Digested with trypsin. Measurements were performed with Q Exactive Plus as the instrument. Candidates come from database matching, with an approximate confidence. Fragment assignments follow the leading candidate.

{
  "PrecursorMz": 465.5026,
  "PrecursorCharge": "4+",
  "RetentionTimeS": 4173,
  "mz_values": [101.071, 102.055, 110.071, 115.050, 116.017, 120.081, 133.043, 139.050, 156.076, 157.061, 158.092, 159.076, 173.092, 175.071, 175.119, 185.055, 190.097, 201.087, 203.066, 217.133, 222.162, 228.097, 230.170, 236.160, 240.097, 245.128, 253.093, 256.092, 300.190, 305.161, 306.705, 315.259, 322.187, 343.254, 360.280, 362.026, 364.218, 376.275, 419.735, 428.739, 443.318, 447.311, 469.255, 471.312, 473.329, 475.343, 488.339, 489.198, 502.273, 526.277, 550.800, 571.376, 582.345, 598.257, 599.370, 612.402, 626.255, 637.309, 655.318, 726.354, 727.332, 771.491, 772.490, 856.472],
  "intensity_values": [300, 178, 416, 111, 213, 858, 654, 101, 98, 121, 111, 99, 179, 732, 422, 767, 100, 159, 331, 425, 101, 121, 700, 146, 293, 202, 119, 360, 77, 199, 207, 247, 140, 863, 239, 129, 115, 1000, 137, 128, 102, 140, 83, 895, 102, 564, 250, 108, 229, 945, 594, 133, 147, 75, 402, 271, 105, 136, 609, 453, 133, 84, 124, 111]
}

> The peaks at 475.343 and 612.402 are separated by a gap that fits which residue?
The peaks are 137.059 apart, matching histidine (H) with residue mass 137.059.

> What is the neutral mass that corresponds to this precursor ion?
The m/z less the proton mass (1.00728), all multiplied by 4, is 1857.981 Da.

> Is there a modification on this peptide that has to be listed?
Yes, record a TMT 6/10/11-plex tag on the N-terminus, carbamidomethylation on C4 and a TMT 6/10/11-plex tag on K11.

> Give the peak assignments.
{"Imm-Q": 101.071, "Imm-E": 102.055, "Imm-H": 110.071, "Imm-F": 120.081, "Imm-C(cam)": 133.043, "cleaved tag": 230.170, "y3(2+)": 306.705, "a1": 315.259, "b1": 343.254, "y4(2+)": 364.218, "y1": 376.275, "y5-18(2+)": 419.735, "y5(2+)": 428.739, "a2": 443.318, "b2": 471.312, "y2": 475.343, "internal PFED": 489.198, "y6(2+)": 502.273, "y7(2+)": 550.800, "a3": 571.376, "b3-17": 582.345, "b3": 599.370, "y3": 612.402, "internal PFEDH": 626.255}

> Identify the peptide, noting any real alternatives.
[TMT6plex]-LQQC[Carbamidomethyl]PFEDHVK[TMT6plex], probability 99%

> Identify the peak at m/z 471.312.
That peak, m/z 471.312, is b2: the first 2 residues (LQ), charge 1+.

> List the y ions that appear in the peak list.
y1, y2, y3, y4, y5, y6 and y7.

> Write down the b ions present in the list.
b1, b2 and b3.